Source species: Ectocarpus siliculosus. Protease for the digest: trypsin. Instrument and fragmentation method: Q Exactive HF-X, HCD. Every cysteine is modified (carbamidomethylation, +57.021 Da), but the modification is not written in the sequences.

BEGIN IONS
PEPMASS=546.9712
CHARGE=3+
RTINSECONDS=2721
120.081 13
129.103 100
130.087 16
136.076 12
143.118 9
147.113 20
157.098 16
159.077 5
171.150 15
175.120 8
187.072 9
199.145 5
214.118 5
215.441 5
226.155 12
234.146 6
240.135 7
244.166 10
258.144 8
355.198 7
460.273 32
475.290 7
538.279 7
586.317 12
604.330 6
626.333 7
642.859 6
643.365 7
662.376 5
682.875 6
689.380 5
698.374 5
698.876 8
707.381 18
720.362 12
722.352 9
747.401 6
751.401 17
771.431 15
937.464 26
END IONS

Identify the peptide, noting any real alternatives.
PKQ(deam)IHDIRDFLQK (prob. 0.99)

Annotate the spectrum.
ion	m/z
y1-H2O	129.103
y7²⁺	460.273
y1	147.113
y11²⁺	707.381
y1-NH3	130.087
y12²⁺	771.431
F immonium	120.081
b6	720.362
y9²⁺	586.317
b2	226.155
y2-NH3	258.144
y11-NH3²⁺	698.876
b3	355.198
b10²⁺	626.333
y10²⁺ 13C	643.365
b11²⁺	682.875
y10²⁺	642.859
y11-H2O²⁺	698.374

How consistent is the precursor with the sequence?
Against the calculated m/z of 546.9703, the error is +1.7 ppm.

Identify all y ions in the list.
y1, y7, y9, y10, y11 and y12.

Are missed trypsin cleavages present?
Cleavage was missed after K2 and R8, for a total of 2.